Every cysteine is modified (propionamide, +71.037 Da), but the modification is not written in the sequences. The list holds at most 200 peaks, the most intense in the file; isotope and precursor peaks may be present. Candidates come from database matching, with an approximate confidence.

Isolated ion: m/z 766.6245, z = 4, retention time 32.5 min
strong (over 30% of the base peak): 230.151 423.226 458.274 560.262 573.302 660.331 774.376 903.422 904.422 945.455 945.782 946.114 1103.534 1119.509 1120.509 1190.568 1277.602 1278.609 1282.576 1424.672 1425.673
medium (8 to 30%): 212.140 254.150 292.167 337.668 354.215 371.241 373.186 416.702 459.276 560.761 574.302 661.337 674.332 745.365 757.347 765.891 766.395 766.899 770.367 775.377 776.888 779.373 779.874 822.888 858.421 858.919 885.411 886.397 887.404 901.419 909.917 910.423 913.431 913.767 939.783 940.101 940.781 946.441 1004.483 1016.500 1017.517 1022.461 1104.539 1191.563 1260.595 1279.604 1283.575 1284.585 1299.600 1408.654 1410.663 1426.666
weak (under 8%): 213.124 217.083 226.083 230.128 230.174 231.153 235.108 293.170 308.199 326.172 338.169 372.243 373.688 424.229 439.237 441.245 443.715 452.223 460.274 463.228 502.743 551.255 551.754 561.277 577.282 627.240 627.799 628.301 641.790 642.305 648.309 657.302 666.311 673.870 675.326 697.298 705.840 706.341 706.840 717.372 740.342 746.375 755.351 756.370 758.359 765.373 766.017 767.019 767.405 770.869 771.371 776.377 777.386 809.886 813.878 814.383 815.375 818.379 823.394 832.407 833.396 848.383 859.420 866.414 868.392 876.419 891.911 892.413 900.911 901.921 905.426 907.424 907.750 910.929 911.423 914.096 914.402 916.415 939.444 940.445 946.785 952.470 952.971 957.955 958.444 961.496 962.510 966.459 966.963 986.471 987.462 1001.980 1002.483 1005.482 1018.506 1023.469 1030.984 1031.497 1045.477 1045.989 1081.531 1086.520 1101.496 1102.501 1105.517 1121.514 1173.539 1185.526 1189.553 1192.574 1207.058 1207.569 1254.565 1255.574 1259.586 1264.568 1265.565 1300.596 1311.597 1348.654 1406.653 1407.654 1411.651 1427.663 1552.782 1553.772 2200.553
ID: TKPPLDHNASATDYKFSSSIENSDSPVR 0.99
Calculated monoisotopic mass: 3062.4581 Da | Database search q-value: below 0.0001
Interpreted peaks: 212.140 is b2-H2O, 213.124 is b2-NH3, 217.083 is internal TD, 230.151 is b2, 231.153 is b2 isotope, 235.108 is internal FS, 292.167 is internal YK, 293.170 is internal YK isotope, 308.199 is internal PPL, 326.172 is internal PLD, 354.215 is y3-NH3, 371.241 is y3, 372.243 is y3 isotope, 423.226 is internal PPLD, 424.229 is internal PPLD isotope, 439.237 is internal YKF, 441.245 is y4-NH3, 458.274 is y4, 459.276 is y4 isotope, 463.228 is internal PLDH, 573.302 is y5, 574.302 is y5 isotope, 648.309 is internal PLDHNA, 660.331 is y6, 661.337 is y6 isotope, 666.311 is b13-NH3++, 674.332 is internal PPLDHN, 756.370 is b14++, 757.347 is y7-NH3, 774.376 is y7, 775.377 is y7 isotope, 776.377 is y7 2nd isotope, 776.888 is y14++, 777.386 is y14++ isotope, 858.421 is y15++, 858.919 is y15++ isotope, 859.420 is y15++ 2nd isotope, 885.411 is y8-H2O, 886.397 is y8-NH3, 887.404 is y8-NH3 isotope, 903.422 is y8, 904.422 is y8 isotope, 905.426 is y8 2nd isotope, 907.424 is y16-NH3++, 945.455 is y26+++, 945.782 is y26+++ isotope, 946.114 is y26+++ 2nd isotope, 946.441 is y26+++ 3rd isotope, 957.955 is y17-NH3++, 966.459 is y17++, 966.963 is y17++ isotope, 1001.980 is y18++, 1002.483 is y18++ isotope, 1016.500 is y9, 1086.520 is y10-NH3, 1103.534 is y10, 1104.539 is y10 isotope, 1173.539 is y11-NH3, 1190.568 is y11, 1191.563 is y11 isotope, 1192.574 is y11 2nd isotope, 1259.586 is y12-H2O, 1260.595 is y12-H2O isotope, 1277.602 is y12, 1278.609 is y12 isotope, 1279.604 is y12 2nd isotope, 1311.597 is y24-H2O++, 1348.654 is b13, 1406.653 is y13-H2O, 1407.654 is y13-NH3, 1408.654 is y26-H2O++, 1424.672 is y13, 1425.673 is y13 isotope, 1426.666 is y13 2nd isotope, 1427.663 is y13 3rd isotope, 1552.782 is y14, 1553.772 is y14 isotope

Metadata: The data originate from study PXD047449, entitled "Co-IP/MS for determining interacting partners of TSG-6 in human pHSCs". The biological source of the sample is Homo sapiens. The sample: material: primary hepatic stellate cells; treatment: recombinant His-tagged TSG-6; time: 2 h; extract: anti-His tag co-immunoprecipitation. Digestion: trypsin. The fragmentation method was HCD, and the measurements were made on Orbitrap Fusion.